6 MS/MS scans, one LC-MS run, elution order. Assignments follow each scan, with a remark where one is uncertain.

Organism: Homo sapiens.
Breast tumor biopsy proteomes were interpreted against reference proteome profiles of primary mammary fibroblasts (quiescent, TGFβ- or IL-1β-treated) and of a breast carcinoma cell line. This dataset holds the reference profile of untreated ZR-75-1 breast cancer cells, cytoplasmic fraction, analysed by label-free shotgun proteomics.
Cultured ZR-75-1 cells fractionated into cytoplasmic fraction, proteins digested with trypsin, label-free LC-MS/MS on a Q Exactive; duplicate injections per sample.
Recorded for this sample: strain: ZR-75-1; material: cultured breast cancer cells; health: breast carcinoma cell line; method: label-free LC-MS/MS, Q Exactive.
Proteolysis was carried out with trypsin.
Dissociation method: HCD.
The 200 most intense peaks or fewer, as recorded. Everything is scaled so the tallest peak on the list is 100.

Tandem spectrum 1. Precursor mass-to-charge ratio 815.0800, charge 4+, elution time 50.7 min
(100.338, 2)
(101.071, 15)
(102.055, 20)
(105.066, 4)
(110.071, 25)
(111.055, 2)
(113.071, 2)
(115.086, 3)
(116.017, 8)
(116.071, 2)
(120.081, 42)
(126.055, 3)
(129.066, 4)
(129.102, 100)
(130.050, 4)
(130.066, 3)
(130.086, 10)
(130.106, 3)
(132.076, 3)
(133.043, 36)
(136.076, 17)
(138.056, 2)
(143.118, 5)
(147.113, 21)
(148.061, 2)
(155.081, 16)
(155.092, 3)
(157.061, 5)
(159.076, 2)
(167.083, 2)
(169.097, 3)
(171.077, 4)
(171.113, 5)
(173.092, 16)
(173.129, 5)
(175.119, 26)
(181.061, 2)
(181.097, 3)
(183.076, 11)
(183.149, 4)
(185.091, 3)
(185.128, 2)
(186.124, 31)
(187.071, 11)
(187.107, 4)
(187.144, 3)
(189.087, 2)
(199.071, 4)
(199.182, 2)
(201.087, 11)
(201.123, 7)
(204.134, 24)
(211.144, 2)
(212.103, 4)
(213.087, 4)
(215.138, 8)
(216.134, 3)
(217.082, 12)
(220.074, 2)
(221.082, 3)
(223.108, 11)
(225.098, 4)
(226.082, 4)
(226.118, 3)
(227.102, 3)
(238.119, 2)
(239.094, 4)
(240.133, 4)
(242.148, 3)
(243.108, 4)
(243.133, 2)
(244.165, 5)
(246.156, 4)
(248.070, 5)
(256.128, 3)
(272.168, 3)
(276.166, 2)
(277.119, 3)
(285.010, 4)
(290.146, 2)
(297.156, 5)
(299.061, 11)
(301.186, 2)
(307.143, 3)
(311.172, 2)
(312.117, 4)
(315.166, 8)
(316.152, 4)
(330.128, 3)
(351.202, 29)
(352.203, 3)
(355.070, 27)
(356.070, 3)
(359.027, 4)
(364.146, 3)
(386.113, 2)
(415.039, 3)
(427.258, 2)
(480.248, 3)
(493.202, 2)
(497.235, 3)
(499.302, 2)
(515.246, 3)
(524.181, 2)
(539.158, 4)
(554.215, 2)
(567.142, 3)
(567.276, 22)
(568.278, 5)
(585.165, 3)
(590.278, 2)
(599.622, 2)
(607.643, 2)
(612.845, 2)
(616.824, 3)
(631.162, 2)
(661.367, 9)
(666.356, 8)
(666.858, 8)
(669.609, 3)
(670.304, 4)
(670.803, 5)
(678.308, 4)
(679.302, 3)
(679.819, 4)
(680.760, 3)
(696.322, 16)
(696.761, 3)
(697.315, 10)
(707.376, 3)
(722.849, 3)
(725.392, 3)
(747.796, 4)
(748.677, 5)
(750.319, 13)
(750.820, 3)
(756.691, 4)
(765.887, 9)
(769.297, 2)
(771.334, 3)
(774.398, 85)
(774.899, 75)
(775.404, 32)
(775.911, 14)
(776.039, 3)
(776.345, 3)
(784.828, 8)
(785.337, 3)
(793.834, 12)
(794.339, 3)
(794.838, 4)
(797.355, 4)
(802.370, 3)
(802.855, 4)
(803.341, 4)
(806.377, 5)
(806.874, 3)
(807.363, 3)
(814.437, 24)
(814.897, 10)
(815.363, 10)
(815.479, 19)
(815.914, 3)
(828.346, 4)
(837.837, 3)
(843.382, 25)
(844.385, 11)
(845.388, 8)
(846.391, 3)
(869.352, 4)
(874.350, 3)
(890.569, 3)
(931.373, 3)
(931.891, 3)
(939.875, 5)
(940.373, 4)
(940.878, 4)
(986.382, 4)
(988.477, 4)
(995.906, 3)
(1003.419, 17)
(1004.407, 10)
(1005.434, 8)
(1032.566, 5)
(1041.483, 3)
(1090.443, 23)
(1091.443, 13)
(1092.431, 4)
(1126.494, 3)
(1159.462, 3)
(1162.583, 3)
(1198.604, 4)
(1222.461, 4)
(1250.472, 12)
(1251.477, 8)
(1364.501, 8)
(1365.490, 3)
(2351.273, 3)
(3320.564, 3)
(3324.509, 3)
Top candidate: EAEGKPLC[+57.0215]SGRGDC[+57.0215]SC[+57.0215]NQC[+57.0215]SC[+57.0215]FESEFGK selected as M+1
ID confidence: highly likely
Alternatives: EAEGKPLC[+57.0215]SGRGDC[+57.0215]SC[+57.0215]NQ[+0.9840]C[+57.0215]SC[+57.0215]FESEFGK [less likely]
Annotated peaks for the first candidate:
ion	m/z
y1-H2O	129.102
imm. F	120.081
imm. C(cam)	133.043
y2-H2O	186.124
y3	351.202
y7	843.382
y2	204.134
y9	1090.443
y5	567.276
y1	147.113
a1	102.055
y8	1003.419
a2	173.092
y6	696.322
imm. Q	101.071
y9 iso1	1091.443
b14-H2O^2	750.319
y10	1250.472
b15-H2O^2	793.834
b2-H2O	183.076
b2	201.087
y7 iso1	844.385
y1-NH3	130.086
y10 iso1	1251.477
y7 iso2	845.388
int(EGK)	315.166
y5 iso1	568.278
int(EGK-H2O)	297.156
b13-NH3^2	670.803
b17^2	939.875
b17^2 iso1	940.373
b15^2	802.855
b17^2 iso2	940.878
y2-NH3	187.107
b15-H2O^2 iso2	794.838
y8-NH3	986.382
b13-H2O^2	670.304
y6-H2O	678.308
b3-H2O	312.117
y7 iso3	846.391
b15-H2O^2 iso1	794.339
y3 iso1	352.203
b14-H2O^2 iso1	750.820
b17-NH3^2	931.373
b13^2	679.302
b7	725.392
b16-NH3^2	874.350
y4	480.248
b5	515.246
b7-H2O	707.376
b5-H2O	497.235
b18^3	669.609
b3	330.128
y11-H2O^2	680.760
int(SC[+57.0215]FE)	524.181
y8-H2O^2	493.202

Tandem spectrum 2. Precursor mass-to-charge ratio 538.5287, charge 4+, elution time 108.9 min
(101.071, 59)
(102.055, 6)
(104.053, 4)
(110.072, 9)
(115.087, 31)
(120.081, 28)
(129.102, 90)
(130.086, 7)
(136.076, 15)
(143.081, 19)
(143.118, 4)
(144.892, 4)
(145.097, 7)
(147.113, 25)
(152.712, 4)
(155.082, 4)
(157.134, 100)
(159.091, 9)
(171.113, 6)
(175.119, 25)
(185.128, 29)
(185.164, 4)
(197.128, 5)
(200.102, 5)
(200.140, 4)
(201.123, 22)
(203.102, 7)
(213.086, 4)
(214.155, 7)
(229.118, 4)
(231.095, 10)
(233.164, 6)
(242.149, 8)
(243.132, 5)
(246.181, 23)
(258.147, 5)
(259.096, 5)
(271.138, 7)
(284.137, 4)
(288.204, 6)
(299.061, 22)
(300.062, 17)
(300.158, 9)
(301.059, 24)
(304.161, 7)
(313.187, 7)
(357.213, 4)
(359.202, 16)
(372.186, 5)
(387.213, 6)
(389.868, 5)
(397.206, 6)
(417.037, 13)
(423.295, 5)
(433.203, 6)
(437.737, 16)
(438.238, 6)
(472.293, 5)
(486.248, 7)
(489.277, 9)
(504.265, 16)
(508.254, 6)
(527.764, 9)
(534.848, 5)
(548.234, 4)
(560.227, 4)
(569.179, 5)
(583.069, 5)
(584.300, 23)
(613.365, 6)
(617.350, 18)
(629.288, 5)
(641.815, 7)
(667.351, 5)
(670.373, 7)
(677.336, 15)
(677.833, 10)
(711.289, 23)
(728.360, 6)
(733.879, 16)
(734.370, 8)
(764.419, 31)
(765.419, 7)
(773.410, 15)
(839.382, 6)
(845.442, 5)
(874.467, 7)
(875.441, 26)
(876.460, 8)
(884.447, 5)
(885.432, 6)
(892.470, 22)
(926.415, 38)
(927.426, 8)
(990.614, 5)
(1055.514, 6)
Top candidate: AAQLATEIADIKSKYDEER
ID confidence: almost certain
Annotated peaks:
ion	m/z
imm. Q	101.071
y7	926.415
a2	115.087
y15-H2O^2	875.441
y1	175.119
y9^2	584.300
y5	711.289
b2	143.081
y12^2	733.879
y11^2	677.336
imm. Y	136.076
y11^2 iso1	677.833
int(IAD)	300.158
y8^2	527.764
y7 iso1	927.426
y2	304.161
b3	271.138
int(AQL)	313.187
y10^2	641.815
imm. E	102.055
y3	433.203
y6	839.382
y15^2	884.447
y9^3	389.868
b7-H2O	667.351
int(DIK)	357.213
y4	548.234

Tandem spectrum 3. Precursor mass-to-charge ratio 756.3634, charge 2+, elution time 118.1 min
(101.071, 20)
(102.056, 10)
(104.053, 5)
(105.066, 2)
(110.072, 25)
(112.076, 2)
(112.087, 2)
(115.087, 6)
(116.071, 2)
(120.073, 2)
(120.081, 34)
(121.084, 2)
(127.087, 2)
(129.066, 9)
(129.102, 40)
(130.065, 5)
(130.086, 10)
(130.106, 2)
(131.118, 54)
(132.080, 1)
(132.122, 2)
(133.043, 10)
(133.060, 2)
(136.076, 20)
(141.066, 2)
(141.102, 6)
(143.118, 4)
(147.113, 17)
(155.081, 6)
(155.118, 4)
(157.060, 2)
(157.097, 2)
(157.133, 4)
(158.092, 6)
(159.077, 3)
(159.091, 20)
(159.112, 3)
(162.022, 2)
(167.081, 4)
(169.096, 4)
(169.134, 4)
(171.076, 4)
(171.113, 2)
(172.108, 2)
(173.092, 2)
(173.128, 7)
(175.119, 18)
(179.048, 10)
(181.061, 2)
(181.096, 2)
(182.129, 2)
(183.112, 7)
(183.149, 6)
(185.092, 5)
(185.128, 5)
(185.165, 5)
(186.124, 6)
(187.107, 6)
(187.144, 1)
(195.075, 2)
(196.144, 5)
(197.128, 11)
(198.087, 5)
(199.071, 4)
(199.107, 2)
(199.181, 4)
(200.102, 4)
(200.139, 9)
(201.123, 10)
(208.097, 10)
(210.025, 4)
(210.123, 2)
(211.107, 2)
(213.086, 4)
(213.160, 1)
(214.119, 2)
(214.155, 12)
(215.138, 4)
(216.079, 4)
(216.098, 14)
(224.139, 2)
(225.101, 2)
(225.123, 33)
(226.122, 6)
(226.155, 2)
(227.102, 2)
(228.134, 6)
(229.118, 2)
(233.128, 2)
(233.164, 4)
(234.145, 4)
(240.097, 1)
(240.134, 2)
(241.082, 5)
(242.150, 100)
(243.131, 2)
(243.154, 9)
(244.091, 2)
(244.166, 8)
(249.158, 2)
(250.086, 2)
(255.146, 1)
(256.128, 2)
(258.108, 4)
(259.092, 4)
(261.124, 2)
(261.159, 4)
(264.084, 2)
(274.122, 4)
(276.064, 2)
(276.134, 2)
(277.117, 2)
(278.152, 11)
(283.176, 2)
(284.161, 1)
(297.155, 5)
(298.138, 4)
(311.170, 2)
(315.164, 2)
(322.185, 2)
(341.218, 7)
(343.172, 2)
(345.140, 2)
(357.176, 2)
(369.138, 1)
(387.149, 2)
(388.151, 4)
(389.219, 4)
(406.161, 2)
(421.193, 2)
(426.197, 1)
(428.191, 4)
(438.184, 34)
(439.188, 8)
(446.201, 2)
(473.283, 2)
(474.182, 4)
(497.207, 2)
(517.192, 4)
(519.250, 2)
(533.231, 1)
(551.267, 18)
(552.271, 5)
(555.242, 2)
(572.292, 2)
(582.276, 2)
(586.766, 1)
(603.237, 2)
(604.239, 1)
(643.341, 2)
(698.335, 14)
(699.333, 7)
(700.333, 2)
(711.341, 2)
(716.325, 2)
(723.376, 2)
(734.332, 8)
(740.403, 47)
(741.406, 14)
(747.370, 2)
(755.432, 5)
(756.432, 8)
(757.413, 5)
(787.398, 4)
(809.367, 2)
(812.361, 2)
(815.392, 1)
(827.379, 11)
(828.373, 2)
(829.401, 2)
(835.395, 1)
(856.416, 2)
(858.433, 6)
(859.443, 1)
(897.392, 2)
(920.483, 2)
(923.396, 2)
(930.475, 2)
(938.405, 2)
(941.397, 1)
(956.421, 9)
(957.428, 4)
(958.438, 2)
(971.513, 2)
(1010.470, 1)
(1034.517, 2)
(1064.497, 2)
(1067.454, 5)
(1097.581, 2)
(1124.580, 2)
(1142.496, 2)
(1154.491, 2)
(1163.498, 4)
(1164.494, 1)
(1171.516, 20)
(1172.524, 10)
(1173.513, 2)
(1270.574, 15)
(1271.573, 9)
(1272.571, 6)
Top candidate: LQVSQEEFLC[+57.0215]MK
ID confidence: almost certain
Annotated peaks:
ion	m/z
b2	242.150
y1-H2O	129.102
imm. F	120.081
y3	438.184
b2-NH3	225.123
y9	1171.516
imm. Q	101.071
y4	551.267
y1	147.113
y10	1270.574
y5	698.335
a2	214.155
y6	827.379
y2	278.152
y1-NH3	130.086
y9 iso1	1172.524
imm. C(cam)	133.043
imm. E	102.056
b2 iso1	243.154
y7	956.421
y10 iso1	1271.573
y3 iso1	439.188
b3	341.218
y5 iso1	699.333
y10 iso2	1272.571
y4 iso1	552.271
imm. M	104.053
y8-NH3	1067.454
int(QVS-H2O)	297.155
y7 iso1	957.428
int(EEF-H2O)	388.151
int(SQEE)	474.182
int(EEF)	406.161
y7-H2O	938.405
b2-H2O	224.139
y5 iso2	700.333
int(QVS)	315.164
int(FLC[+57.0215])	421.193
y7 iso2	958.438
int(SQE)	345.140
int(QEE)	387.149
y9-NH3	1154.491
y2-NH3	261.124
imm. F iso1	121.084
y1-H2O iso1	130.106
y6-H2O	809.367
int(QEE-H2O)	369.138

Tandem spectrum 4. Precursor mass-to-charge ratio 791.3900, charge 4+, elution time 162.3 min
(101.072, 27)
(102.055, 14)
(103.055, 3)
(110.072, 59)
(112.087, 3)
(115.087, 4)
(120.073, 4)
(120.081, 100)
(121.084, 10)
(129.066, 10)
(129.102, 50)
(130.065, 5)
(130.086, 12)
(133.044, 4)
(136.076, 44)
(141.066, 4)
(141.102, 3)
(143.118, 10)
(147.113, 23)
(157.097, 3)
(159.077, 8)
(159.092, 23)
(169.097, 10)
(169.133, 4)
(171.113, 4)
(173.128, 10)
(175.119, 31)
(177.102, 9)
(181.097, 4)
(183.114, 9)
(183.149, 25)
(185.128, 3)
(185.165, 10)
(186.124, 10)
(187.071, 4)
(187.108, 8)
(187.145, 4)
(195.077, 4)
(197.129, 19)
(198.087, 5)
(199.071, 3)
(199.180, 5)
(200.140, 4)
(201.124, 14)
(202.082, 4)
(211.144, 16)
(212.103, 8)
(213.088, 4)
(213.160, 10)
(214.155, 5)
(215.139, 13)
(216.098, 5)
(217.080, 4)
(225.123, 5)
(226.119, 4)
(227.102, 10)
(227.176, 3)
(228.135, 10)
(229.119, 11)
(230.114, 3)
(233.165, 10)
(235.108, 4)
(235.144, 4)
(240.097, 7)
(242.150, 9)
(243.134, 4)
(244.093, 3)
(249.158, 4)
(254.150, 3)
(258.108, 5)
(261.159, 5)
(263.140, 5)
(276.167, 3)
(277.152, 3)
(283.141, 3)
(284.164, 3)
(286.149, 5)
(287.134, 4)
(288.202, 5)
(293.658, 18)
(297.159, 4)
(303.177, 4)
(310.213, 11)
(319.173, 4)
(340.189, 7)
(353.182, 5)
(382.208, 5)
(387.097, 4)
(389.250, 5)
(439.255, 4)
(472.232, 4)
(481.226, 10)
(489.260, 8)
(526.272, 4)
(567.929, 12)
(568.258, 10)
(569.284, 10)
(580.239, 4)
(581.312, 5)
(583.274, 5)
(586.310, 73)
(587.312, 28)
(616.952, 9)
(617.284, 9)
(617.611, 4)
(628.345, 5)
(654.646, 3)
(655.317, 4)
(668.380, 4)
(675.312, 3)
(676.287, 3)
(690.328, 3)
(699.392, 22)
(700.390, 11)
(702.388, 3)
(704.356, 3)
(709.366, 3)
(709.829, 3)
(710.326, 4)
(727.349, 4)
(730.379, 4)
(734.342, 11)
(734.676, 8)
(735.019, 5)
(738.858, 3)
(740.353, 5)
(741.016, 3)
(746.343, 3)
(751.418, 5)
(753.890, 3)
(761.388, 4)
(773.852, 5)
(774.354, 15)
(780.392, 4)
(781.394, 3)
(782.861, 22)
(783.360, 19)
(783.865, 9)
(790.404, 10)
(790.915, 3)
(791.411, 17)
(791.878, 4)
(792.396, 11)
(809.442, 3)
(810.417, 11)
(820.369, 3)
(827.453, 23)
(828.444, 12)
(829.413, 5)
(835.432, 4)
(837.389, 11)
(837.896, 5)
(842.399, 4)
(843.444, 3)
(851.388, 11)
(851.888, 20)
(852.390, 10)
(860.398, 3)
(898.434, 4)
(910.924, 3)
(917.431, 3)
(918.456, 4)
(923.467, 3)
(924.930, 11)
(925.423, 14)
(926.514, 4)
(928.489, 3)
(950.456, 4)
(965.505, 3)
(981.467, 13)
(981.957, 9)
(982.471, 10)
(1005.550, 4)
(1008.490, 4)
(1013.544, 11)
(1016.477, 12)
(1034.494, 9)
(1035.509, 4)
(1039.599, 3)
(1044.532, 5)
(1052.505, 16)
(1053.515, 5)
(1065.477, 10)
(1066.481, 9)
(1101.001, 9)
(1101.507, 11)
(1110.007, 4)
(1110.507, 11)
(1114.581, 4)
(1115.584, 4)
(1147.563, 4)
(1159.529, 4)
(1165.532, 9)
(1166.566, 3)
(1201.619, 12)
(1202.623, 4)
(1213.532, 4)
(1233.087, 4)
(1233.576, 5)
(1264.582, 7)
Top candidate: [-17.0265]-QLQEAHRDFGPSSQHFLSTSVQLPWQR
ID confidence: almost certain
Annotated peaks:
ion	m/z
imm. F	120.081
y4	586.310
imm. H	110.072
y1	175.119
y4 iso1	587.312
imm. Q	101.072
int(LP-CO)	183.149
y6	827.453
imm. W	159.092
b14^2	782.861
y5	699.392
b15^2 iso1	851.888
a2	197.129
b14^2 iso1	783.360
y4^2	293.658
int(LP)	211.144
b14-NH3^2	774.354
imm. E	102.055
int(LS)	201.124
b17^2	981.467
b15^3	567.929
b18-NH3^2	1016.477
y10	1201.619
b15^2	851.388
b16^2	924.930
y8	1013.544
y6-NH3	810.417
y5 iso1	700.390
b20-NH3^2	1110.507
int(FL-CO)	233.165
b15^2 iso2	852.390
int(SV-H2O)	169.097
int(LS-CO)	173.128
int(VQ)	228.135
y4-NH3	569.284
imm. F iso1	121.084
b8^2	481.226
b15^3 iso1	568.258
b16^3 iso1	617.284
int(LQ)	242.150
b10	1165.532
int(LS-H2O)	183.114
b16^3	616.952
b14^2 iso2	783.865
y3	489.260
int(SV)	187.108
int(QE-H2O)	240.097
int(LQ-CO)	214.155
b14-H2O^2	773.852
int(SQ)	216.098
int(QE)	258.108
b3	353.182
int(FL)	261.159
b2	225.123
b10^2	583.274
int(SQ-H2O)	198.087
y2-NH3	286.149
b13-NH3^2	710.326
b20-H2O^2	1110.007
y7	926.514
y2	303.177
y10 iso1	1202.623
y3-NH3	472.232
int(VQ-CO)	200.140
b12^2	675.312
b6	690.328
b13-H2O^2	709.829
int(QE-CO)	230.114
b20^3	746.343
b17^3	654.646
imm. R-NH3	112.087

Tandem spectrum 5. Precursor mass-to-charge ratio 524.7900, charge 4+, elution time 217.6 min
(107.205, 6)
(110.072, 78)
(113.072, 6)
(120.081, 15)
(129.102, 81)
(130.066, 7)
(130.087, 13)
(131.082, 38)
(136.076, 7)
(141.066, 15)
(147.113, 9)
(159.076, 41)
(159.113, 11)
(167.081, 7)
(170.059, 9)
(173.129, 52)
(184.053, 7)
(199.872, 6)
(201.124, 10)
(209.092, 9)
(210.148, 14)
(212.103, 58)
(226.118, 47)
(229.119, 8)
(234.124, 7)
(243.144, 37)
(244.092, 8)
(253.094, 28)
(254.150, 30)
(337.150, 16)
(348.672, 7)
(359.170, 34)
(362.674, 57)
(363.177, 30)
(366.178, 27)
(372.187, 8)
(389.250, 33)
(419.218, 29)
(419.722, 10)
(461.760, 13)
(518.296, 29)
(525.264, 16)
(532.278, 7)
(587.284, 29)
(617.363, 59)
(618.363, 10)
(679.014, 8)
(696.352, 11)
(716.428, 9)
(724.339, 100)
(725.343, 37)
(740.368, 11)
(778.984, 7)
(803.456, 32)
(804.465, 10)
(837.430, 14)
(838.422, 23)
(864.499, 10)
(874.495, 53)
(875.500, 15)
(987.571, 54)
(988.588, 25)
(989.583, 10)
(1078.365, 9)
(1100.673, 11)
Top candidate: ASLPN[+0.9840]FLDHIIASVVENKK
ID confidence: almost certain
Annotated peaks:
ion	m/z
y1-H2O	129.102
imm. H	110.072
y5	617.363
y9	987.571
y8	874.495
b2	159.076
a2	131.082
y3	389.250
y7	803.456
b3-H2O	254.150
y4	518.296
int(LDH)	366.178
imm. F	120.081
b2-H2O	141.066
y8 iso1	875.500
y1-NH3	130.087
y10	1100.673
y7 iso1	804.465
y5 iso1	618.363
y1	147.113
y6	716.428
int(ENK)	372.187

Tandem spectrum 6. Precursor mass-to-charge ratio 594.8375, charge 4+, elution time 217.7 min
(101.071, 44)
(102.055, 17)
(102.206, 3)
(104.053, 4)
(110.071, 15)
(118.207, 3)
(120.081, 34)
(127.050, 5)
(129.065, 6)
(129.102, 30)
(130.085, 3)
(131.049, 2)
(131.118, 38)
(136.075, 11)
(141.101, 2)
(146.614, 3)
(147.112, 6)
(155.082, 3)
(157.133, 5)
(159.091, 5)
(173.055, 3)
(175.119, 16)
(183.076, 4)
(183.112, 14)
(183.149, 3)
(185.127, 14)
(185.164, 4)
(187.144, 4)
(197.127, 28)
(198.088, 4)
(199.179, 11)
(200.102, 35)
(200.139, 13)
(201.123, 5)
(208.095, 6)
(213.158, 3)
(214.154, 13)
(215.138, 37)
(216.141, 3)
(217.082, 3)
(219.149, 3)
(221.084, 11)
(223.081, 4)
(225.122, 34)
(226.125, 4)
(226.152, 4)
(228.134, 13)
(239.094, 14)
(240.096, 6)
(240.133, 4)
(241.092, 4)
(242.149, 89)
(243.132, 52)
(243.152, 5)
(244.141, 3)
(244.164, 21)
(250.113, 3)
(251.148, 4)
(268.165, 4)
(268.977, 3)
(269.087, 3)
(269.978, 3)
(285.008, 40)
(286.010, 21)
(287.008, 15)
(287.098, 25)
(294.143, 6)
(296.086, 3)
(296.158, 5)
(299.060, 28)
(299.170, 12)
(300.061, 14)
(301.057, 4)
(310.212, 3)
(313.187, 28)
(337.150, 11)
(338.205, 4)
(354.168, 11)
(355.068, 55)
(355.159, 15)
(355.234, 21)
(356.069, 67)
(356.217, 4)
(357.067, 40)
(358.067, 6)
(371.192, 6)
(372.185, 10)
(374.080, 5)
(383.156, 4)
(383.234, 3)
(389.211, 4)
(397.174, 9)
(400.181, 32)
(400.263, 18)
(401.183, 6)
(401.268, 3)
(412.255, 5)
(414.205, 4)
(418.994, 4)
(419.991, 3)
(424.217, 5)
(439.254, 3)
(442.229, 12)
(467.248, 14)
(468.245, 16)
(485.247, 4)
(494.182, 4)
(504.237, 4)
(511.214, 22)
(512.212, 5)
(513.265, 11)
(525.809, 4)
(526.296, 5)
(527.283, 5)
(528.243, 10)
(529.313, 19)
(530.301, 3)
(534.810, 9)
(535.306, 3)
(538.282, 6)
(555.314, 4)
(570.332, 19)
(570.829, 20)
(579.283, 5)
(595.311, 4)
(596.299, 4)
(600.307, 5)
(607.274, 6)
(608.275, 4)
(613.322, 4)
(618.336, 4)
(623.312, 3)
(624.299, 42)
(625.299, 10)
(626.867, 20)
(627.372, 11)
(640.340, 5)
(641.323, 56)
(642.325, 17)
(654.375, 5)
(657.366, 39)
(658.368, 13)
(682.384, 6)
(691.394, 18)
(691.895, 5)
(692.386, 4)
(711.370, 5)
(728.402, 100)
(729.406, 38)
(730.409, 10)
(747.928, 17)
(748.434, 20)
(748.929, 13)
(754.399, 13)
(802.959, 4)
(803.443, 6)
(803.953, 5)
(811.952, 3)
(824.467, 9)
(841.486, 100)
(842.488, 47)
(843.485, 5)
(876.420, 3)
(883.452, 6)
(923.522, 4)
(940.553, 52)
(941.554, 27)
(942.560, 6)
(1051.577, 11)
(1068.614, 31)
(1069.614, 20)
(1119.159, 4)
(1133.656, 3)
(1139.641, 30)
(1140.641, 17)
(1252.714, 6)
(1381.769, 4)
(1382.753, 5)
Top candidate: LQLN[+0.9840]GNLQLELAQVLAQERPK
ID confidence: more likely than not
Alternatives: LQLNGN[+0.9840]LQLELAQVLAQERPK [less likely]
Annotated peaks for the first candidate:
ion	m/z
y7	841.486
y6	728.402
b2	242.149
b6	641.323
y8	940.553
int(LE)	243.132
y7 iso1	842.488
imm. Q	101.071
b6-NH3	624.299
y5	657.366
y6 iso1	729.406
int(LE-CO)	215.138
int(AQ)	200.102
b2-NH3	225.122
int(LN[+0.9840]GN)	400.181
y9	1068.614
y10	1139.641
y1-H2O	129.102
int(LAQ)	313.187
y8 iso1	941.554
int(N[+0.9840]GN)	287.098
b3	355.234
y2	244.164
y9 iso1	1069.614
y13^2 iso1	748.434
y10^2 iso1	570.829
y11^2	626.867
y10^2	570.332
y4	529.313
y3	400.263
y12^2	691.394
b6 iso1	642.325
y10 iso1	1140.641
y13^2	747.928
imm. E	102.055
int(LA)	185.127
a2	214.154
y13^2 iso2	748.929
y5 iso1	658.368
b7	754.399
int(NL)	228.134
int(NL-CO)	200.139
int(ELAQ)	442.229
int(AQV)	299.170
y9-NH3	1051.577
y11^2 iso1	627.372
b6-NH3 iso1	625.299
y6 iso2	730.409
y7-NH3	824.467
y9^2	534.810
int(LN[+0.9840]GN) iso1	401.183
y12-H2O^2	682.384
y14-NH3^2	803.443
y1	147.112
int(QLE)	371.192
y11	1252.714
y8 iso2	942.560
y7 iso2	843.485
int(LA-CO)	157.133
b2 iso1	243.152
y6-NH3	711.370
y9-NH3^2	526.296
int(LAQV)	412.255
b5	527.283
y12^2 iso1	691.895
y5-NH3	640.340
int(VL-CO)	185.164
b3-NH3	338.205
y9-H2O^2	525.809
int(QER)	414.205
y8-NH3	923.522
b2-NH3 iso1	226.125
y12	1381.769
y14-H2O^2	802.959
int(AQER)	485.247
int(LEL)	356.217
y2-H2O	226.152
y14^2	811.952
y3 iso1	401.268
b6-H2O	623.312
y1-NH3	130.085
int(N[+0.9840]G)	173.055
y3-NH3	383.234
int(LE-CO) iso1	216.141
int(VL)	213.158